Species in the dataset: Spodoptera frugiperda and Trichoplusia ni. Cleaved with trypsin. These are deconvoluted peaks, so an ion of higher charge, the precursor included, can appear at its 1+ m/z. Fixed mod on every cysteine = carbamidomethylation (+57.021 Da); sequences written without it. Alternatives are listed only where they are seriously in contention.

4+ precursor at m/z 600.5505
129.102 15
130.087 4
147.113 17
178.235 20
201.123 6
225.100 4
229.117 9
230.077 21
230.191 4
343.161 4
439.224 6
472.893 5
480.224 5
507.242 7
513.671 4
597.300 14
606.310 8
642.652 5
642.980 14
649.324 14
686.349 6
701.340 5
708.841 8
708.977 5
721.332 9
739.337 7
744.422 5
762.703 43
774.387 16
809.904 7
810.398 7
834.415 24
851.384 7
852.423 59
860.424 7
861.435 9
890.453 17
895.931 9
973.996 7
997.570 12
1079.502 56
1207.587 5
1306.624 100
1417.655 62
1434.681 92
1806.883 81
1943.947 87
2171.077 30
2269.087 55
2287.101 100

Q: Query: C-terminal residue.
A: K, lysine.

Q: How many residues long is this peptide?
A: 22 residues.

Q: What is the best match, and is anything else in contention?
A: IDNIHSTAIQNISDRDVSSGEK - near certain, 99%

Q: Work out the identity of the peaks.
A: 147.113 y1, 507.242 y5, 606.310 y6, 721.332 y7, 439.224 y8(2+), 1079.502 y10, 1306.624 y12, 1434.681 y13, 774.387 y14(2+), 809.904 y15(2+), 860.424 y16(2+), 1806.883 y17, 1943.947 y18, 686.349 y19(3+), 2171.077 y20, 762.703 y21(3+), 229.117 b2, 343.161 b3, 852.423 b8, 129.102 y1-H2O, 130.087 y1-NH3, 1417.655 y13-NH3, 708.841 y13-H2O(2+), 2269.087 y21-NH3, 834.415 b8-H2O, 201.123 a2, 225.100 internal HS, 230.077 internal DN, 480.224 internal DNIH, 810.398 y15(2+) M+1

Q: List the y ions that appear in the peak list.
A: y1, y5, y6, y7, y8, y10, y12, y13, y14, y15, y16, y17, y18, y19, y20 and y21.

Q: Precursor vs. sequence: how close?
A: The calculated value is m/z 600.5504, and the resulting error is +0.2 ppm.

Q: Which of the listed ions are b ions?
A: b2, b3 and b8.

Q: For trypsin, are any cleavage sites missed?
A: 1 missed: after R15.